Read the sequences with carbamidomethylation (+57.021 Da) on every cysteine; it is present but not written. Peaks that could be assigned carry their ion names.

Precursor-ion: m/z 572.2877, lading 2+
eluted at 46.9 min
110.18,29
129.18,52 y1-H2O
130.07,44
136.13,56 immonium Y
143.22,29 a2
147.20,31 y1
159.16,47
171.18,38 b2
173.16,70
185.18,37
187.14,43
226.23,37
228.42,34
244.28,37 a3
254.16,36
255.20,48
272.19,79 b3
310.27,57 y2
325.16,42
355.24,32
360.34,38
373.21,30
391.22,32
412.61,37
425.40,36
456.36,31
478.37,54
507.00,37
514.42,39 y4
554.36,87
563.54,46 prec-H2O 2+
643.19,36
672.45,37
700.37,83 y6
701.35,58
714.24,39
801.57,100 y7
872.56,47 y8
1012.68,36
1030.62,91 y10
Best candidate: LGTATGEGFYK
How sure: firm, 99%
Next best: nothing close
Mods: none
Precursor mass error: +0.1 ppm
Matched intensity: 42%
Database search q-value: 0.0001
Organism: Deinococcus radiodurans
Order not shown by the fragments: G6-E7, G8-F9

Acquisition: The proteins had been digested by trypsin. Precursor fragmentation: HCD. The fragment scans are low resolution (about ±0.5 m/z).